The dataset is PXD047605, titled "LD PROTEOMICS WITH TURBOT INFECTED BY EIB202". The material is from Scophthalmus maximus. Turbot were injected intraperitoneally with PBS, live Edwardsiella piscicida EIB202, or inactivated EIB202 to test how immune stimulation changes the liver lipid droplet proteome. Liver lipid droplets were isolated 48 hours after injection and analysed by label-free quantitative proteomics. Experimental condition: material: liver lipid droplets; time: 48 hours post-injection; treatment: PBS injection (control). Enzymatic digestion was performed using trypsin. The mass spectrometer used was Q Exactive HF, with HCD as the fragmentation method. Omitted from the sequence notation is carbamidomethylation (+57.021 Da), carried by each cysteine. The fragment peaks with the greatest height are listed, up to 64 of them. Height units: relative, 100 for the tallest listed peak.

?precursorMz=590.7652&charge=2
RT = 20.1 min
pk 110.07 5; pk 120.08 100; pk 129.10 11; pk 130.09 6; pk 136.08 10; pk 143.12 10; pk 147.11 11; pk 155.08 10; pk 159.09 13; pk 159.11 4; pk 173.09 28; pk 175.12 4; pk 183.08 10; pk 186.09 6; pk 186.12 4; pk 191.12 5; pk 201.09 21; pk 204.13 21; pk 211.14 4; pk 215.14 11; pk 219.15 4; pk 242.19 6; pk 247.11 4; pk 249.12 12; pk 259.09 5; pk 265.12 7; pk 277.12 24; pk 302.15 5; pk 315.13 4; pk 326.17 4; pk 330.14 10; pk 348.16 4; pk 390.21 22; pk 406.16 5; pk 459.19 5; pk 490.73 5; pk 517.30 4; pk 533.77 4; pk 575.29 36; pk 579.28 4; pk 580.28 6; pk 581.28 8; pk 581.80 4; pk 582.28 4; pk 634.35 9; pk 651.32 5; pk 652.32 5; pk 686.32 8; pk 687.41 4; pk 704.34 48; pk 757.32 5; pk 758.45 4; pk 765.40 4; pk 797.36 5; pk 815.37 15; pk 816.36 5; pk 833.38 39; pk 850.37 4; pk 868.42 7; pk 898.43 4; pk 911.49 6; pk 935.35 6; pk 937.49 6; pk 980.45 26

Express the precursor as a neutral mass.
In daltons, 1179.516, from (m/z − 1.00728) × 2.

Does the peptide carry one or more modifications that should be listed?
None to report.

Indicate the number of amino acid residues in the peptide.
10 residues.

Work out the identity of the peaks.
147.11 → y1 +K
204.13 → y2 +G
390.21 → y3 +W
575.29 → y5 +GQ
704.34 → y6 +E
833.38 → y7 +E
980.45 → y8 +F
490.73 → y8²⁺
201.09 → b2 +EA
348.16 → b3 +F
129.10 → y1-H2O
130.09 → y1-NH3
186.12 → y2-H2O
686.32 → y6-H2O
815.37 → y7-H2O
183.08 → b2-H2O
330.14 → b3-H2O
459.19 → b4-H2O
173.09 → a2
186.09 → GQ internal
249.12 → FE-CO internal
259.09 → EE internal
277.12 → FE internal
315.13 → EGQ internal
406.16 → FEE internal
120.08 → F immonium
159.09 → W immonium

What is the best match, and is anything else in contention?
EAFEEGQWGK - 0.99

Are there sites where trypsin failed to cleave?
No missed cleavages.

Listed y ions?
y1, y2, y3, y5, y6, y7 and y8.

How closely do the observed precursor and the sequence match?
By calculation the m/z is 590.7671, which means an error of -3.2 ppm.